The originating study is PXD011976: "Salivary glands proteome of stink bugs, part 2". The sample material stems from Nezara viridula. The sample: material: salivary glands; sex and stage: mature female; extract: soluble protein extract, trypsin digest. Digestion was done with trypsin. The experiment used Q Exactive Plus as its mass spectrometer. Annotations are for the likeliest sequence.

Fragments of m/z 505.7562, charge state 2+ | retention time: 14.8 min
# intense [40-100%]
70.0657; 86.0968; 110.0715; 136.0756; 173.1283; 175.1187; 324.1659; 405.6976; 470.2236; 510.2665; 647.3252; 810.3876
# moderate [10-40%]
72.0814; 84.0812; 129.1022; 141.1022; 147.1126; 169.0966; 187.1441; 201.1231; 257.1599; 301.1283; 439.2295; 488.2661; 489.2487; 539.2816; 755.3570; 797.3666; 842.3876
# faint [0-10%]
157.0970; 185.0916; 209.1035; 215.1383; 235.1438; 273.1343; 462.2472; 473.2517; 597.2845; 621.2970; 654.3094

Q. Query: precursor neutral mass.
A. 1009.498 Da. Working: subtract the proton mass 1.00728 from the m/z, then multiply by 2.

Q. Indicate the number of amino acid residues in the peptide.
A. Number of residues: 8.

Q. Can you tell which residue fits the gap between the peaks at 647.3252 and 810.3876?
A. The gap equals 163.0624 and corresponds to tyrosine (Y), which has a residue mass of 163.0633.

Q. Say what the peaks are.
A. y(1) = 175.1187 | y(3) = 439.2295 | y(4) = 510.2665 | y(5) = 647.3252 | y(5)^2+ = 324.1659 | y(6) = 810.3876 | y(6)^2+ = 405.6976 | b(2) = 201.1231 | a(2) = 173.1283 | int(HA) = 209.1035 | int(YH-28) = 273.1343 | int(YH) = 301.1283 | L/I immonium = 86.0968 | H immonium = 110.0715 | Y immonium = 136.0756

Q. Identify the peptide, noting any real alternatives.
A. SIYHATYR
Chance of being right: 99%

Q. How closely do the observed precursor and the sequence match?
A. The theoretical value, m/z 505.7563, yields a relative error of -0.3 ppm.

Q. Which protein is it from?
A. Proteasome subunit beta (NEZAVI_LOCUS12587, A0A9P0HME9), residues 228 to 235.

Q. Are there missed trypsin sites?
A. Count: 0.

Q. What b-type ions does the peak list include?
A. b2.